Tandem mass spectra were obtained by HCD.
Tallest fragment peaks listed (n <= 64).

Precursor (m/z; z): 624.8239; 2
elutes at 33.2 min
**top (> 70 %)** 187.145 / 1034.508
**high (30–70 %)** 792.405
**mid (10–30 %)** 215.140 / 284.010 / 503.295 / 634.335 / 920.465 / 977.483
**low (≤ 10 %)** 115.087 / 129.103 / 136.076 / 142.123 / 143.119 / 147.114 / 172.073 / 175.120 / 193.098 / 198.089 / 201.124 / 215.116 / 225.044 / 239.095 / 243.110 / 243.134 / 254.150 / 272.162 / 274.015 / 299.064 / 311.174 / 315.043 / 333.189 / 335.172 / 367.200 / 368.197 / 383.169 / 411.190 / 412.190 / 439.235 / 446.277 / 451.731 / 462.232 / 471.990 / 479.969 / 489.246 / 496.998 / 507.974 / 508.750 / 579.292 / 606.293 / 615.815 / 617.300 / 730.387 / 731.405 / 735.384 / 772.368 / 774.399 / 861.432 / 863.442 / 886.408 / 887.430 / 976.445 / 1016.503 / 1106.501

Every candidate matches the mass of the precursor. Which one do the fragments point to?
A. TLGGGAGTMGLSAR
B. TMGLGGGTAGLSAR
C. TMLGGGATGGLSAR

Answer: A

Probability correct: 99%
Labelled peaks: y1 +R = 175.12, y3 +SA = 333.19, y4 +L = 446.28, y5 +G = 503.30, y6 +M = 634.34, y7 +T = 735.38, y7^2 = 368.20, y8 +G = 792.41, y9 +A = 863.44, y10 +G = 920.47, y11 +G = 977.48, y11^2 = 489.25, y12 +G = 1034.51, b2 +TL = 215.14, b3 +G = 272.16, y8-H2O = 774.40, y10-H2O^2 = 451.73, y12-H2O = 1016.50, y12-H2O^2 = 508.75, b3-H2O = 254.15, b4-H2O = 311.17, b6-H2O = 439.24, a2 = 187.15, p-H2O^2 = 615.82, internal-GGG = 172.07, internal-LS = 201.12, internal-GGGA = 243.11